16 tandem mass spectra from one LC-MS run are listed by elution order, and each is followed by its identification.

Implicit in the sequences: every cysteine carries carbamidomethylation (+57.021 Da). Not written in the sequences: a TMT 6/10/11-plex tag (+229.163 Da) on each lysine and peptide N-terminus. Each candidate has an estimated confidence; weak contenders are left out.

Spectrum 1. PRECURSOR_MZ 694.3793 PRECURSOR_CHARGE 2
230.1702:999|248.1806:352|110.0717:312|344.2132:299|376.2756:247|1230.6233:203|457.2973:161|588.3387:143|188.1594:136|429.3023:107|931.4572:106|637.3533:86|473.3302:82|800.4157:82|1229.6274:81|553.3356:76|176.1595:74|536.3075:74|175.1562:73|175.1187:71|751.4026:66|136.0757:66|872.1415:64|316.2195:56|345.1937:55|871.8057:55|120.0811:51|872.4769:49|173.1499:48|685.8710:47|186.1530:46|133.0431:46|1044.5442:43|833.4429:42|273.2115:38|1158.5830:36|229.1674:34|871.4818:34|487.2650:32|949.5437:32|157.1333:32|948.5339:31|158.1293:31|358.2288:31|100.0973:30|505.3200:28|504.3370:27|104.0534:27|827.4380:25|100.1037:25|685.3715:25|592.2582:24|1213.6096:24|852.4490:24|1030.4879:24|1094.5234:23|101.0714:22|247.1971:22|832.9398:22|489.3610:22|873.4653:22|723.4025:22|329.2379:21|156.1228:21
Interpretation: NIMYTCK
Confidence: high, 99%
Modified residues: only the fixed ones
Precursor mass error: +2.5 ppm
Matched intensity: 51%
Protein: Complement component C7 (C7, Q29RQ1)
Protein's organism: Bos taurus
Peaks accounted for:
ion	m/z
imm(M)	104.0534
imm(C(cam))	133.0431
imm(Y)	136.0757
whole tag	230.1702
a1	316.2195
b1	344.2132
y1	376.2756
a2	429.3023
b2	457.2973
y2	536.3075
b3	588.3387
y3	637.3533
parent-18^2+	685.3715
parent-17^2+	685.8710
a4	723.4025
b4	751.4026
y4	800.4157
b5	852.4490
y5	931.4572
y6	1044.5442

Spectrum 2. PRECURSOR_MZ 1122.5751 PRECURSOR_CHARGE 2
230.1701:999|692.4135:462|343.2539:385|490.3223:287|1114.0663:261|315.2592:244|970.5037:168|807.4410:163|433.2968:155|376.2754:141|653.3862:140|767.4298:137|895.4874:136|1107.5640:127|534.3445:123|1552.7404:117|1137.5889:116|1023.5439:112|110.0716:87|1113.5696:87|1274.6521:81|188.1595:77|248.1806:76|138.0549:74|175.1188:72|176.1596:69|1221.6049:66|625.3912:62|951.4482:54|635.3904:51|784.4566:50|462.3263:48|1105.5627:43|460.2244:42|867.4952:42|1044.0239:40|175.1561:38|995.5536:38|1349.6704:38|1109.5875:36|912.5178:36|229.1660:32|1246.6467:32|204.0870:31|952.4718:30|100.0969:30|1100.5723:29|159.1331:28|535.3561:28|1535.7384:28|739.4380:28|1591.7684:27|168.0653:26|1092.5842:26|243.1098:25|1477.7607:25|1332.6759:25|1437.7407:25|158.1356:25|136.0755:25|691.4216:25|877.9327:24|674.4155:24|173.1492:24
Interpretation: IFYNQQNHYDGTTGK
Confidence: high, 99%
Modified residues: only the fixed ones
Precursor mass error: -0.9 ppm
Matched intensity: 82%
Protein: Adiponectin (ADIPOQ, Q3Y5Z3)
Protein's organism: Bos taurus
Peaks accounted for:
ion	m/z
imm(H)	110.0716
imm(Y)	136.0755
whole tag	230.1701
NQ internal	243.1098
a1	315.2592
b1	343.2539
y1	376.2754
y2	433.2968
a2	462.3263
b2	490.3223
y3	534.3445
a3	625.3912
y4	635.3904
b3	653.3862
y5	692.4135
a4	739.4380
b4	767.4298
y6	807.4410
a5	867.4952
b5	895.4874
y14^2+	951.4482
y7	970.5037
a6	995.5536
b6	1023.5439
y8	1107.5640
a7	1109.5875
parent-18^2+	1113.5696
parent-17^2+	1114.0663
b7	1137.5889
y9	1221.6049
a8	1246.6467
b8	1274.6521
y10	1349.6704
b10	1552.7404
y12	1591.7684

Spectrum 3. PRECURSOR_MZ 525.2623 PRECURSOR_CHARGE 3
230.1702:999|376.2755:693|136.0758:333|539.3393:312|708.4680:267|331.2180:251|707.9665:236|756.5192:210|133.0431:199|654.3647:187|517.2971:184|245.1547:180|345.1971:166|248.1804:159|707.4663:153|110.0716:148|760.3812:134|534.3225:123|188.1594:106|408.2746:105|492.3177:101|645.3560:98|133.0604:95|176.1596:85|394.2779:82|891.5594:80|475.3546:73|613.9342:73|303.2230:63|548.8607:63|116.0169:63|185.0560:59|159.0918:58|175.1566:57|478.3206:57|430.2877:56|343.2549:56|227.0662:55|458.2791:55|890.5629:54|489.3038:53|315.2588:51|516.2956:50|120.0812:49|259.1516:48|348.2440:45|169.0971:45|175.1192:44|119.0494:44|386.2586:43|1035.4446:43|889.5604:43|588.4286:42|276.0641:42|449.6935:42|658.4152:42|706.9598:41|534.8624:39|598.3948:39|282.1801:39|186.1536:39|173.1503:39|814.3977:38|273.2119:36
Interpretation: TWQDCDYK
Confidence: high, 99%
Modified residues: only the fixed ones
Precursor mass error: +0.2 ppm
Matched intensity: 48%
Peaks accounted for:
ion	m/z
imm(C(cam))	133.0431
imm(Y)	136.0758
imm(W)	159.0918
whole tag	230.1702
a1	303.2230
b1	331.2180
y1	376.2755
a2	489.3038
b2	517.2971
y2	539.3393
b3	645.3560
y3	654.3647
b4	760.3812
y4	814.3977
b6	1035.4446

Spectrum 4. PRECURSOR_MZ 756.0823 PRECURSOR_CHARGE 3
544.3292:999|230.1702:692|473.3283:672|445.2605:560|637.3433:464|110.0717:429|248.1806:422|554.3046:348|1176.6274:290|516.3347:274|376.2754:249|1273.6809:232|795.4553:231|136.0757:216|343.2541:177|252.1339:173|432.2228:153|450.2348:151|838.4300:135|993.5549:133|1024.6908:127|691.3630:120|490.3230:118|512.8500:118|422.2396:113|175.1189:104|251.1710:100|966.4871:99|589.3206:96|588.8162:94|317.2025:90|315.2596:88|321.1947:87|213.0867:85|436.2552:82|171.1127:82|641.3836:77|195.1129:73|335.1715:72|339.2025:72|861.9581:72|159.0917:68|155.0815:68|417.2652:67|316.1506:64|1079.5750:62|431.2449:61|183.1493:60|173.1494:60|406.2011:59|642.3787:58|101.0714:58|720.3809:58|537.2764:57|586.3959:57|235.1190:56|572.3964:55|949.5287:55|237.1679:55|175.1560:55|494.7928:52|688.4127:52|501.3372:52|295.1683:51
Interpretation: SQVPPGPTPPLQFHPQGPR
Confidence: high, 99%
Modified residues: only the fixed ones
Precursor mass error: +1.3 ppm
Matched intensity: 64%
Peaks accounted for:
ion	m/z
imm(Q)	101.0714
imm(H)	110.0717
PG internal	155.0815
y1	175.1189
PP internal	195.1129
whole tag	230.1702
HP internal	235.1190
PPG internal	252.1339
b1	317.2025
PLQ internal	339.2025
a2	417.2652
QVPP internal	422.2396
PPLQ internal	436.2552
b2	445.2605
PPGPT internal	450.2348
a3	516.3347
y5-17	537.2764
b3	544.3292
y5	554.3046
y10^2+	588.8162
y10^2+ iso1	589.3206
y11^2+	637.3433
b4	641.3836
y6	691.3630
PPLQFH internal	720.3809
b6	795.4553
y7	838.4300
y16^2+	861.9581
y8	966.4871
b8	993.5549
y9	1079.5750
y10	1176.6274
y11	1273.6809

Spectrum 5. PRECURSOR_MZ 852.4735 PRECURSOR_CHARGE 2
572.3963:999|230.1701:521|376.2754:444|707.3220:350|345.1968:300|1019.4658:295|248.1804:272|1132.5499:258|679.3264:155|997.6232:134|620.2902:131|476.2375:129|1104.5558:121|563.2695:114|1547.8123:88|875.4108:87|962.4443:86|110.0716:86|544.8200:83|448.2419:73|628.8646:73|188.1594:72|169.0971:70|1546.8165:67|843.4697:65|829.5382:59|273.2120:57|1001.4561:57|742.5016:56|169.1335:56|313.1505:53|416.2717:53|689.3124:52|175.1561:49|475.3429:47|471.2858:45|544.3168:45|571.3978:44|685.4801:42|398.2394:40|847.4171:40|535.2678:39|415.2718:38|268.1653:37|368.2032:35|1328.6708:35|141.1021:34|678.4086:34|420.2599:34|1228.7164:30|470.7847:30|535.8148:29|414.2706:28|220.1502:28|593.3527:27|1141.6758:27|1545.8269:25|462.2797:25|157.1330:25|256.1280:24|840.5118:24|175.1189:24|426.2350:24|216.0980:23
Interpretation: DMSGSPASGIPVK
Confidence: high, 99%
Modified residues: only the fixed ones
Precursor mass error: -0.3 ppm
Matched intensity: 77%
Protein: Complement component 4A (C4A, A0AAA9S3H4)
Protein's organism: Bos taurus
Peaks accounted for:
ion	m/z
PA-28 internal	141.1021
PA internal	169.0971
ASG internal	216.0980
whole tag	230.1701
SPA internal	256.1280
GIP internal	268.1653
GSPA internal	313.1505
b1	345.1968
y1	376.2754
y6^2+	415.2718
PASGI internal	426.2350
a2	448.2419
y2	475.3429
b2	476.2375
b3	563.2695
y3	572.3963
b4	620.2902
a5	679.3264
y4	685.4801
b5-18	689.3124
b5	707.3220
y5	742.5016
y6	829.5382
parent-18^2+	843.4697
a7	847.4171
b7	875.4108
b8	962.4443
y8	997.6232
b9-18	1001.4561
b9	1019.4658
a10	1104.5558
b10	1132.5499
y10	1141.6758
y11	1228.7164
b12	1328.6708

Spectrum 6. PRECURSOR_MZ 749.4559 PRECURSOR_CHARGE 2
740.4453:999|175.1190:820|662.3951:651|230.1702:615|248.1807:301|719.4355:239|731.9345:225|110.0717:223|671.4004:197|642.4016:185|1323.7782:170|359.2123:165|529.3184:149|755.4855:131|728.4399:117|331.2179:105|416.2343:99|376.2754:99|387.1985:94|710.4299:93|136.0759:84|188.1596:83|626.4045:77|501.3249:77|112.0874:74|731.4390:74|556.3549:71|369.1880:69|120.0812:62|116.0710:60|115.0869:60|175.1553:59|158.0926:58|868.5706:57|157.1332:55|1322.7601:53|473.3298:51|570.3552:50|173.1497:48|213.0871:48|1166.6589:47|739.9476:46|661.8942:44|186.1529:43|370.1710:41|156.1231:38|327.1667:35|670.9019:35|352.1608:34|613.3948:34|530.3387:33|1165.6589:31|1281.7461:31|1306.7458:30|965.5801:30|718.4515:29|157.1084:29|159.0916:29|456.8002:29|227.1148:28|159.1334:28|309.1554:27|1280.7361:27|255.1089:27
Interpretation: EGLLLLSRPDR
Confidence: fairly high, 90%
Modified residues: only the fixed ones
Precursor mass error: +6.3 ppm
Matched intensity: 61%
Protein: Inter-alpha-trypsin inhibitor heavy chain H4 (ITIH4, Q3T052)
Protein's organism: Bos taurus
Peaks accounted for:
ion	m/z
imm(R-17)	112.0874
y1-18	157.1084
y1-17	158.0926
y1	175.1190
PD internal	213.0871
whole tag	230.1702
a1	331.2179
b1	359.2123
y3-18	369.1880
y3-17	370.1710
y3	387.1985
b2	416.2343
a3	501.3249
b3	529.3184
b8^2+	556.3549
b4	642.4016
b10^2+	662.3951
parent-18^2+	740.4453
b5	755.4855
b6	868.5706
b10-17	1306.7458
b10	1323.7782

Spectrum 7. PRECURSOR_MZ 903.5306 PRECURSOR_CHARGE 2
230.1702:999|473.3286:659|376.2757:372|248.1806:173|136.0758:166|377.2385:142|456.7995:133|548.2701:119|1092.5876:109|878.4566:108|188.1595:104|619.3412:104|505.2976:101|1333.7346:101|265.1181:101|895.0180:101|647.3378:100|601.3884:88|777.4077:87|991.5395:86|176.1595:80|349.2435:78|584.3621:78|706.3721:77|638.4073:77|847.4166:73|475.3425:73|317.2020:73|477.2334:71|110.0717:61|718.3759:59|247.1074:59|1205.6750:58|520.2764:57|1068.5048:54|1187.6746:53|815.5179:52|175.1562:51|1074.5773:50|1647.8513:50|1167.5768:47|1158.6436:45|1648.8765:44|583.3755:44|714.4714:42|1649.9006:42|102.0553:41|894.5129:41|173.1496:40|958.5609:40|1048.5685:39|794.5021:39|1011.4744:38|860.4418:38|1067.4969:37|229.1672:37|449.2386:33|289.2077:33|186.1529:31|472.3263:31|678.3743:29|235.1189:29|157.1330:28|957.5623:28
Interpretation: FQNSATLTIQPK
Confidence: high, 99%
Modified residues: only the fixed ones
Precursor mass error: +0.8 ppm
Matched intensity: 59%
Protein: Complement component 5 (C5, A0A0F6QMJ3)
Protein's organism: Bos taurus
Peaks accounted for:
ion	m/z
whole tag	230.1702
a1	349.2435
y1	376.2757
b1	377.2385
y2	473.3286
b2	505.2976
y3-18	583.3755
y3-17	584.3621
y3	601.3884
b3	619.3412
a4	678.3743
b4	706.3721
y4	714.4714
b5	777.4077
y5	815.5179
b6-18	860.4418
b6	878.4566
parent-17^2+	895.0180
b7	991.5395
b8-18	1074.5773
b8	1092.5876
b9	1205.6750
b10	1333.7346
Another precursor seems to contribute: SCAVAEYGVYVK, 2+, precursor 902.49. Ions: y2 475.3425, b2 477.2334, b3 548.2701, y3 638.4073, b4 647.3378, b5 718.3759, y5 794.5021, b6 847.4166, y6 957.5623, b8 1067.4969

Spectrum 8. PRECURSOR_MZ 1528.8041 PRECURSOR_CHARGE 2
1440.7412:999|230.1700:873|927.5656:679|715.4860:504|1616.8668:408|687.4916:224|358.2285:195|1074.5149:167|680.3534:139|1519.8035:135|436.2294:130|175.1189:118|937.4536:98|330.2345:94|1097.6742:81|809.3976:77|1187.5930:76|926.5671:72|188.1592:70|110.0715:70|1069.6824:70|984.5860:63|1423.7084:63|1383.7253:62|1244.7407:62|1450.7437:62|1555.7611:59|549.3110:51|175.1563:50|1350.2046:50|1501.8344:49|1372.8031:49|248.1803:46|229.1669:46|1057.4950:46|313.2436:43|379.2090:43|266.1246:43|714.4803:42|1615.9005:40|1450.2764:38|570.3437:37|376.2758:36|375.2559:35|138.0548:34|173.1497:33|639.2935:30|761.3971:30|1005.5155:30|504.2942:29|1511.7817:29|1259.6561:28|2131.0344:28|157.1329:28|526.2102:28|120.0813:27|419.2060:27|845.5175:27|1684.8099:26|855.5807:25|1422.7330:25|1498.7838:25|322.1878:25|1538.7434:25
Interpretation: QKPDGIFQEDGPVIHQEMIGGFR
Confidence: high, 99%
Modified residues: only the fixed ones
Precursor mass error: -0.6 ppm
Matched intensity: 86%
Peaks accounted for:
ion	m/z
imm(H)	110.0715
imm(F)	120.0813
y1	175.1189
whole tag	230.1700
HQ internal	266.1246
y2	322.1878
a1	330.2345
b1	358.2285
y3	379.2090
y4-17	419.2060
y4	436.2294
HQEM internal	526.2102
y5	549.3110
KPD internal	570.3437
y6	680.3534
a2	687.4916
b2	715.4860
y7	809.3976
b4	927.5656
y8	937.4536
b5	984.5860
y9-17	1057.4950
a6	1069.6824
y9	1074.5149
b6	1097.6742
y10	1187.5930
b7	1244.7407
y22^2+	1350.2046
b8	1372.8031
y12	1383.7253
y13-18	1422.7330
y13-17	1423.7084
y13	1440.7412
b9	1501.8344
parent-18^2+	1519.8035
y14-17	1538.7434
y14	1555.7611
b10	1616.8668
y15	1684.8099

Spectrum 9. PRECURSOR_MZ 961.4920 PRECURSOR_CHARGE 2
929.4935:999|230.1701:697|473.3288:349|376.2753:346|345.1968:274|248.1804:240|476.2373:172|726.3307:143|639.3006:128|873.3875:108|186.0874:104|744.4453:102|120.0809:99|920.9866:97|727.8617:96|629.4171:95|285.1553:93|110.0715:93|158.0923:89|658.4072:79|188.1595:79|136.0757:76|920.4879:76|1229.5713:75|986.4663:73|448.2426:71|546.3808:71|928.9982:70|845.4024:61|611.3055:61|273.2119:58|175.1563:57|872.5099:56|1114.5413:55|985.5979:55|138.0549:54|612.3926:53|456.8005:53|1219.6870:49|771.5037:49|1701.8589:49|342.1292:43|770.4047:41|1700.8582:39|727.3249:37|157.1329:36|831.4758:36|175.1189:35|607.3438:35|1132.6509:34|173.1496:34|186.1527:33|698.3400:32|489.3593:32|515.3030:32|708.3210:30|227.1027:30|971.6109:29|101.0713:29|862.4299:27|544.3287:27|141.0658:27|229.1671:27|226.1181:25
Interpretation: DMYSFLQDM[Oxidation]GLK
Confidence: high, 99%
Modified residues: oxidation on M9
Precursor mass error: -1.9 ppm
Matched intensity: 57%
Protein: Alpha-2-macroglobulin (A2M, Q7SIH1)
Protein's organism: Bos taurus
Peaks accounted for:
ion	m/z
imm(Q)	101.0713
imm(F)	120.0809
imm(Y)	136.0757
whole tag	230.1701
b1	345.1968
y1	376.2753
a2	448.2426
b2	476.2373
y2	489.3593
y3	546.3808
a3	611.3055
y4-64	629.4171
b3	639.3006
a4	698.3400
b4-18	708.3210
b4	726.3307
y5-64	744.4453
parent-64^2+	929.4935
b7	1114.5413
y8-64	1132.6509
y9-64	1219.6870
b8	1229.5713

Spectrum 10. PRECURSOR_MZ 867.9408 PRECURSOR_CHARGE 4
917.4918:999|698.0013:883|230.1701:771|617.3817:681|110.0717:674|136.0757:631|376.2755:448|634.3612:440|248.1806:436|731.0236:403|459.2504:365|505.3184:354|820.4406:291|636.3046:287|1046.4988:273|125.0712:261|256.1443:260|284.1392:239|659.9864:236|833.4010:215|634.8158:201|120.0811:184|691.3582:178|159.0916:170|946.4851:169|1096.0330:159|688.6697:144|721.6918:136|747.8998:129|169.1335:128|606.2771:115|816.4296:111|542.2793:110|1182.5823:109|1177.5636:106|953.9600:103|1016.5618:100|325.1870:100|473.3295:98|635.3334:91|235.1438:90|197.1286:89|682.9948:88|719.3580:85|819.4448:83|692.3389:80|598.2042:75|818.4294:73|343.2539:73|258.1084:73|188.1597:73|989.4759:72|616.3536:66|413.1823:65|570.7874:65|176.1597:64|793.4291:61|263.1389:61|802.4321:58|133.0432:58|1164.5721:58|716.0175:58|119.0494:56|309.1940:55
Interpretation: SCEINIHGQILHCDANVYVVPWEEK
Confidence: high, 99%
Modified residues: only the fixed ones
Precursor mass error: -0.9 ppm
Matched intensity: 76%
Peaks accounted for:
ion	m/z
imm(H)	110.0717
imm(C(cam))	133.0432
imm(Y)	136.0757
imm(W)	159.0916
VP-28 internal	169.1335
VP internal	197.1286
whole tag	230.1701
VY-28 internal	235.1438
PW-28 internal	256.1443
VY internal	263.1389
PW internal	284.1392
y1	376.2755
PWE internal	413.1823
y5^2+	459.2504
y2	505.3184
b7^2+	542.2793
b8^2+	570.7874
b3	606.2771
y3-18	616.3536
y3	634.3612
b9^2+	634.8158
b14^3+	636.3046
b15^3+	659.9864
b10^2+	691.3582
b16^3+	698.0013
b4	719.3580
b17^3+	731.0236
b11^2+	747.8998
y4-18	802.4321
b12^2+	816.4296
y4	820.4406
b5	833.4010
y5	917.4918
b6	946.4851
b14^2+	953.9600
b15^2+	989.4759
y6	1016.5618
b16^2+	1046.4988
b17^2+	1096.0330
b18^2+	1177.5636

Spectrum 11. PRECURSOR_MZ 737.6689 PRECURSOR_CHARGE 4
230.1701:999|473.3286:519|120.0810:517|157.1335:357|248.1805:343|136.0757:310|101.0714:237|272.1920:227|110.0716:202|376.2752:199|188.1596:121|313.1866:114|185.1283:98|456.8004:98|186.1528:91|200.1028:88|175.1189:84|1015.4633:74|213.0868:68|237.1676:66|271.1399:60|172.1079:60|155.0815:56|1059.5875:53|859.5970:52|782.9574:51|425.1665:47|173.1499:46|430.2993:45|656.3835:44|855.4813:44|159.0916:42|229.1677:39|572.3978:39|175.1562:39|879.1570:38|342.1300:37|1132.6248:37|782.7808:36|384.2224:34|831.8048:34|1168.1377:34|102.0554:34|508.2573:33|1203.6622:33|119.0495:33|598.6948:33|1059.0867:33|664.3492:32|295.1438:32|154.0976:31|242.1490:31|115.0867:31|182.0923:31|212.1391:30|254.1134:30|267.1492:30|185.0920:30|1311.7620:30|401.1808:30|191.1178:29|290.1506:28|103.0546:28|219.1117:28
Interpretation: AIQAAFFYLEPRHAEDKLITR
Confidence: fairly high, 90%
Modified residues: only the fixed ones
Precursor mass error: -0.7 ppm
Matched intensity: 47%
Peaks accounted for:
ion	m/z
imm(Q)	101.0714
imm(E)	102.0554
imm(H)	110.0716
imm(F)	120.0810
imm(Y)	136.0757
y1	175.1189
whole tag	230.1701
QAA internal	271.1399
AAF internal	290.1506
IQA internal	313.1866
IQAA internal	384.2224
y5^2+	430.2993
y9^2+	656.3835
y11^2+	782.9574
y5	859.5970
y15^2+	1059.0867
y15^2+ iso1	1059.5875
y16^2+	1132.6248
y17^2+	1168.1377
y18^2+	1203.6622
y9	1311.7620

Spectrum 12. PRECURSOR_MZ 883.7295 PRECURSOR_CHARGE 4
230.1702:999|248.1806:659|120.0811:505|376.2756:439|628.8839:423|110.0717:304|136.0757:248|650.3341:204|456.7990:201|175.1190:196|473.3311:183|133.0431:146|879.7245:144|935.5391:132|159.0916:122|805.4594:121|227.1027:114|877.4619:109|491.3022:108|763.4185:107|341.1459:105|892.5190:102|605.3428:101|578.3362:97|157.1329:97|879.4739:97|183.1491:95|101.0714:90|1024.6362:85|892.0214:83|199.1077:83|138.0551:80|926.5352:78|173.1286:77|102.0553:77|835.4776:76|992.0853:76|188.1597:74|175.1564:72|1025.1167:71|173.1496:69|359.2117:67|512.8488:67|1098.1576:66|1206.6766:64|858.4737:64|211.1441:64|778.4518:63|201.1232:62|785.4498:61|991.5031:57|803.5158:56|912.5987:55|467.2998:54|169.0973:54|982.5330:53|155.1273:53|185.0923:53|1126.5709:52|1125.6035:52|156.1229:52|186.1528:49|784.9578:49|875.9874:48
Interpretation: FSGELNNEGCFSQQVNTKIFQLKR
Confidence: fairly high, 90%
Modified residues: only the fixed ones
Precursor mass error: -0.7 ppm
Matched intensity: 34%
Protein: Alpha-2-macroglobulin (A2M, Q7SIH1)
Protein's organism: Bos taurus
Peaks accounted for:
ion	m/z
imm(Q)	101.0714
imm(E)	102.0553
imm(F)	120.0811
imm(C(cam))	133.0431
y1	175.1190
whole tag	230.1702
b4	650.3341
b5	763.4185
y9^2+	803.5158
b6	877.4619
parent-17^4+	879.4739
parent-17^4+ iso1	879.7245
b7	991.5031
y14^2+	1098.1576
y16^2+	1206.6766

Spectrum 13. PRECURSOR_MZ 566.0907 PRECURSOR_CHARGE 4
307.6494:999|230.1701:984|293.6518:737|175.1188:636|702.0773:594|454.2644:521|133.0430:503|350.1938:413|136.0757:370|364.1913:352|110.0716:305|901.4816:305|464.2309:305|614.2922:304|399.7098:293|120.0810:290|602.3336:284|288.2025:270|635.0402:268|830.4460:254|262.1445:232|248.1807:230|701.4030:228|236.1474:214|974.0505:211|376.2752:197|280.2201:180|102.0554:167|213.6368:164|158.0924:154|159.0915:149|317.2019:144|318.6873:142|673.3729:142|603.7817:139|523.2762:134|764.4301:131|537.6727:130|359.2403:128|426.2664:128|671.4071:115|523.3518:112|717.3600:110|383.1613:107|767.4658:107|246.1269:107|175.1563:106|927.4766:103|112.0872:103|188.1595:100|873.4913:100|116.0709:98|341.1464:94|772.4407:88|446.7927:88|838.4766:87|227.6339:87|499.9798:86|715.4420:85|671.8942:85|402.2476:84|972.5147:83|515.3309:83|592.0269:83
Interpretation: KFWGKYLYEIAR
Confidence: high, 98%
Modified residues: only the fixed ones
Precursor mass error: -0.2 ppm
Matched intensity: 25%
Protein: Albumin (ALB, P02769)
Protein's organism: Bos taurus
Peaks accounted for:
ion	m/z
imm(E)	102.0554
imm(R-17)	112.0872
imm(F)	120.0810
imm(Y)	136.0757
y1-17	158.0924
imm(W)	159.0915
y1	175.1188
whole tag	230.1701
y3	359.2403
b6^3+	499.9798
b7^3+	537.6727
b8^3+	592.0269
b9^3+	635.0402
y6	764.4301

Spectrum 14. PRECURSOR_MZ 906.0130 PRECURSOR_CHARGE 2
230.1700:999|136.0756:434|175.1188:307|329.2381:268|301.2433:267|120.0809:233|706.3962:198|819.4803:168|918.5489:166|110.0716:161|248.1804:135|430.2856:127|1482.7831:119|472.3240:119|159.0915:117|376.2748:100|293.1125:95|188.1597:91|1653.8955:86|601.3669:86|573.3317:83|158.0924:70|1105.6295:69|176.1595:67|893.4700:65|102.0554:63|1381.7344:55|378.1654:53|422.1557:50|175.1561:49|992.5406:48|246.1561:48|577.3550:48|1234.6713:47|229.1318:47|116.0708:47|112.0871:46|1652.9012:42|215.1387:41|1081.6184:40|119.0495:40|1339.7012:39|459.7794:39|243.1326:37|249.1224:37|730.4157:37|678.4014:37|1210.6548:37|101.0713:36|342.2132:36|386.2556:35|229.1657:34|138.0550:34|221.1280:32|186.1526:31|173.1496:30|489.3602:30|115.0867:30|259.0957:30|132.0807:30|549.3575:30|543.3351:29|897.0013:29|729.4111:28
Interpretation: VTFELVYEELLAR
Confidence: high, 99%
Modified residues: only the fixed ones
Precursor mass error: +1.9 ppm
Matched intensity: 77%
Protein: Inter-alpha-trypsin inhibitor heavy chain H4 (ITIH4, Q3T052)
Protein's organism: Bos taurus
Peaks accounted for:
ion	m/z
imm(E)	102.0554
imm(R-17)	112.0871
imm(F)	120.0809
imm(Y)	136.0756
y1-17	158.0924
y1	175.1188
EL-28 internal	215.1387
TF-28 internal	221.1280
y2-17	229.1318
whole tag	230.1700
EL internal	243.1326
y2	246.1561
TF internal	249.1224
YE internal	293.1125
a1	301.2433
b1	329.2381
y3-17	342.2132
TFE internal	378.1654
YEE internal	422.1557
b2	430.2856
y4	472.3240
a3	549.3575
b3	577.3550
y5	601.3669
a4	678.4014
b4	706.3962
y6	730.4157
b5	819.4803
y7	893.4700
parent-18^2+	897.0013
b6	918.5489
y8	992.5406
b7	1081.6184
y9	1105.6295
b8	1210.6548
y10	1234.6713
b9	1339.7012
y11	1381.7344
y12	1482.7831

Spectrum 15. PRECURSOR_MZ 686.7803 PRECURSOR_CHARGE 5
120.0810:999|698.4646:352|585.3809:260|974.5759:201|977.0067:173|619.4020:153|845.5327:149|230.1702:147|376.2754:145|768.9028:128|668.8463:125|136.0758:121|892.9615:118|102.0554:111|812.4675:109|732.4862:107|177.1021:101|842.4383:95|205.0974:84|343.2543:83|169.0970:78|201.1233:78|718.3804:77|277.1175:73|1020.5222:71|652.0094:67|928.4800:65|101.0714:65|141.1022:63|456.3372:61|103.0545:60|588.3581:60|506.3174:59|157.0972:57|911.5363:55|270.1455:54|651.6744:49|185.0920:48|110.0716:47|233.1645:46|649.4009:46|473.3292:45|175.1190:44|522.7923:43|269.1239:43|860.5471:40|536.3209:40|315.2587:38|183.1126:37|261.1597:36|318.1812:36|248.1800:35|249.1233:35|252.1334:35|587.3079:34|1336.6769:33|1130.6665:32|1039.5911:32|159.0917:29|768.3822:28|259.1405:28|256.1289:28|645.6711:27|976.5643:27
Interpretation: IIELFEVGFLSPATFTVYEYHRPDK
Confidence: fairly high, 90%
Modified residues: only the fixed ones
Precursor mass error: +6.6 ppm
Matched intensity: 82%
Protein: Complement component 5 (C5, A0A0F6QMJ3)
Protein's organism: Bos taurus
Peaks accounted for:
ion	m/z
imm(E)	102.0554
imm(H)	110.0716
imm(F)	120.0810
imm(Y)	136.0758
PA-28 internal	141.1022
VG internal	157.0972
PA internal	169.0970
GF-28 internal	177.1021
LS-18 internal	183.1126
SP internal	185.0920
LS internal	201.1233
GF internal	205.0974
whole tag	230.1702
LF-28 internal	233.1645
TF internal	249.1233
PAT-18 internal	252.1334
SPA internal	256.1289
LF internal	261.1597
PAT internal	270.1455
FE internal	277.1175
a1	315.2587
GFL internal	318.1812
b1	343.2543
y1	376.2754
b2	456.3372
y6^2+	522.7923
b3	585.3809
y7^2+	587.3079
y3	588.3581
y14^3+	651.6744
y14^3+ iso1	652.0094
y8^2+	668.8463
b4	698.4646
y9^2+	718.3804
y10^2+	768.9028
y11^2+	842.4383
b5	845.5327
y12^2+	892.9615
y13^2+	928.4800
b6	974.5759
y14^2+	977.0067
y15^2+	1020.5222
b8	1130.6665
y8	1336.6769

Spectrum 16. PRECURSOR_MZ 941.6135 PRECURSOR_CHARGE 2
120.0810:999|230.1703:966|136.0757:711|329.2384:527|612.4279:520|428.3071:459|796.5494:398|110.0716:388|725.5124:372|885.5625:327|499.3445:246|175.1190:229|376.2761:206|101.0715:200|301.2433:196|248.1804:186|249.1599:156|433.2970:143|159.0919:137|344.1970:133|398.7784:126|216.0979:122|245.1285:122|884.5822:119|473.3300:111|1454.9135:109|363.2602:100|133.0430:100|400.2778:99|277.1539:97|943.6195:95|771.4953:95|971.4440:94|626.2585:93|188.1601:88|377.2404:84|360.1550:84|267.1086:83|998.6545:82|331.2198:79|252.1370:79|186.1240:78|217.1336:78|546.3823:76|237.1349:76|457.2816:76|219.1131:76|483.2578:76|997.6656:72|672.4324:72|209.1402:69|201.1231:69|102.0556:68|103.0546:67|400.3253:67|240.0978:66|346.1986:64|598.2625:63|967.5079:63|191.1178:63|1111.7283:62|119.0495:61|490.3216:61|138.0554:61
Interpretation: VVPFVLLPLEIGK
Confidence: high, 99%
Modified residues: only the fixed ones
Precursor mass error: +0.8 ppm
Matched intensity: 43%
Protein: Complement C3 (LOC528040, E1B805)
Protein's organism: Bos taurus
Peaks accounted for:
ion	m/z
imm(E)	102.0556
imm(F)	120.0810
whole tag	230.1703
a1	301.2433
b1	329.2384
VPF internal	344.1970
y1	376.2761
b2	428.3071
y2	433.2970
PFVL internal	457.2816
y3	546.3823
b4	672.4324
b5	771.4953
b6	884.5822
y6	885.5625
b7	997.6656
y7	998.6545
y8	1111.7283
y11	1454.9135

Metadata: The sample originates from Bos taurus. Sample details: material: serum. Proteins were subjected to digestion with trypsin. The peptides were measured on Q Exactive.